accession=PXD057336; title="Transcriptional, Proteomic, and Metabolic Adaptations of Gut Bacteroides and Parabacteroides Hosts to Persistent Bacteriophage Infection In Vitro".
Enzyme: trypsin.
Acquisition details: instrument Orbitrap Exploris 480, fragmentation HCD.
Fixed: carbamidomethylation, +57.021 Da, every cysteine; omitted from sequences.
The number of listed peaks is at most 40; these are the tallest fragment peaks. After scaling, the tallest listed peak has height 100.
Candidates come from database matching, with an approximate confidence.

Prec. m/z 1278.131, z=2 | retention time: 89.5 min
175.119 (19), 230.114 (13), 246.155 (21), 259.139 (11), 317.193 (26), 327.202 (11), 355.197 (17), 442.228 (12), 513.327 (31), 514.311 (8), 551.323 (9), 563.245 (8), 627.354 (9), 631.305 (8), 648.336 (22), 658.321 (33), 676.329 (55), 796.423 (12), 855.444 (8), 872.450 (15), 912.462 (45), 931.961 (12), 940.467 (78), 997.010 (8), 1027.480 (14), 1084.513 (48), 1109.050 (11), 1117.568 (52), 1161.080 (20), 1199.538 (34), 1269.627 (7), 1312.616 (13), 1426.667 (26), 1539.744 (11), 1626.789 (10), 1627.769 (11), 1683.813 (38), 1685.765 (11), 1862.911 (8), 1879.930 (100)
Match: AYSPSGLPVGSLNLDGN(+0.98)GNNNPVAAR
Posterior probability: 0.99
Modified residues: deamidation on N17; Monoisotopic mass: 2554.2412 Da; Matched intensity: 85%; Backbone bonds with an ion: 18 of 25; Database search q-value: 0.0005; Protein: TonB-dependent receptor (DWX27_06675, A0AAQ0RTM9); Location: 404-429; Observed mass: 2554.247 Da
Ions assigned: 175.119 -> y1+; 246.155 -> y2+; 317.193 -> y3+; 627.354 -> y6+; 855.444 -> y8+; 912.462 -> y9+; 1027.480 -> y10+; 1084.513 -> y11+; 1199.538 -> y12+; 1312.616 -> y13+; 1426.667 -> y14+; 1539.744 -> y15+; 1626.789 -> y16+; 1683.813 -> y17+; 1879.930 -> y19+; 940.467 -> y19++; 997.010 -> y20++; 1117.568 -> y23++; 1161.080 -> y24++; 563.245 -> b6+; 676.329 -> b7+; 872.450 -> b9+; 1862.911 -> y19-NH3+; 931.961 -> y19-NH3++; 1109.050 -> y23-NH3++; 658.321 -> b7-H2O+; 648.336 -> a7+; 1269.627 -> precursor-NH3++; 355.197 -> PSGL internal